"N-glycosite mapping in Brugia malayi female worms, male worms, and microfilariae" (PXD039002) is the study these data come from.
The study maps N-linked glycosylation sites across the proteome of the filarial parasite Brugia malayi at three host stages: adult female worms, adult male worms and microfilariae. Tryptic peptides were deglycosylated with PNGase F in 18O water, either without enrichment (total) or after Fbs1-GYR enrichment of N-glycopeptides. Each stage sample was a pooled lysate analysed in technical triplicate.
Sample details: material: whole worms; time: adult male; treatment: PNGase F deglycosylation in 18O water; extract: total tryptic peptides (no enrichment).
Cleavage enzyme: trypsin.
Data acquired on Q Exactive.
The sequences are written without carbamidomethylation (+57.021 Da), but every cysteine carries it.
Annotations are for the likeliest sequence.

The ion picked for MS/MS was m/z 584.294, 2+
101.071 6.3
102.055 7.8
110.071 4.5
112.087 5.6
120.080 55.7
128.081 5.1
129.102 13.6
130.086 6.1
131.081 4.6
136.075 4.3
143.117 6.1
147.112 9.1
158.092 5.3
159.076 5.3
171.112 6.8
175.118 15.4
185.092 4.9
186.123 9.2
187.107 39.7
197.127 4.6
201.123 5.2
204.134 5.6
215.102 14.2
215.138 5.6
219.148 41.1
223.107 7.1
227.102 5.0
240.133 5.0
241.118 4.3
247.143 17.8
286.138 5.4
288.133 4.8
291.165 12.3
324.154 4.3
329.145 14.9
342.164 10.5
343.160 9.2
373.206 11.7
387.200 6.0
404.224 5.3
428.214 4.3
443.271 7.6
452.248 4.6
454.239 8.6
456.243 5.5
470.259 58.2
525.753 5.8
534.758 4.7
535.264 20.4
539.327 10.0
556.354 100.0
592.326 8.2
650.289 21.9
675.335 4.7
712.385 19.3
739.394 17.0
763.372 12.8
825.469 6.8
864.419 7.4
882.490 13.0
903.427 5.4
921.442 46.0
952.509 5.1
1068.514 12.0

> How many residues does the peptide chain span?
11 residues.

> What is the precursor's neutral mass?
From (m/z − 1.00728) × 2 we get 1166.573 Da.

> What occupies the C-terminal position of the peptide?
It is arginine (R).

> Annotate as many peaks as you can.
F immonium (120.080); y9 (921.442); a2 (219.148); y6 (650.289); y5 (535.264); b2 (247.143); y1 (175.118); y7 (763.372); y10 (1068.514); y8 (864.419); b4-H2O (387.200); y10-H2O(2+) (525.753); R-NH3 immonium (112.087); y9-H2O (903.427); y4 (404.224); y1-NH3 (158.092); y10(2+) (534.758)

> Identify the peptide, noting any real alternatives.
{"VFGTIDMASAR": 0.99}
Likely co-fragmented peptide: DVNVFTSISGK, 2+, precursor 583.81. Ions: y1 (147.112); y2 (204.134); b2 (215.102); y3 (291.165); b3 (329.145); b4 (428.214); y6 (592.326); y7 (739.394); y9 (952.509)